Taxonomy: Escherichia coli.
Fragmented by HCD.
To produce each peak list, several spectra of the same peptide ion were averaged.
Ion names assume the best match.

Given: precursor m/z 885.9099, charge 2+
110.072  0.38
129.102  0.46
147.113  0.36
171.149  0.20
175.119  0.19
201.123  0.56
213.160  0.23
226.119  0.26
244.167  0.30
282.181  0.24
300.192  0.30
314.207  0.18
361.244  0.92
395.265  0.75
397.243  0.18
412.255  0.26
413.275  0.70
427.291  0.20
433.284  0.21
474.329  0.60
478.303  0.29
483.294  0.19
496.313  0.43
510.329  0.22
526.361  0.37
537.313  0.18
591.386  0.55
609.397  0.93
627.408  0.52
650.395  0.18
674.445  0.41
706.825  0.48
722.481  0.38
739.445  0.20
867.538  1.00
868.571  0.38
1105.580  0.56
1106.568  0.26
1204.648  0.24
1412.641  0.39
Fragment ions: 110.072 H immonium | 129.102 y(1)-H2O | 147.113 y(1) | 244.167 y(2) | 412.255 y(4) | 483.294 y(5) | 1105.580 y(10) | 1106.568 y(10)+i | 1204.648 y(11)
Peptide matches: {"C[+119.0041]VNMVADLWHAPAPK": "strong"}
Mods: cysteinylation on C1; Molecular formula: C77H119N21O21S3; Theoretical neutral mass: 1769.8052 Da; Share of listed intensity explained: 19%; Bond coverage: 6 of 14; Order taken from the database: C1-M4, A6-H10, P12-A13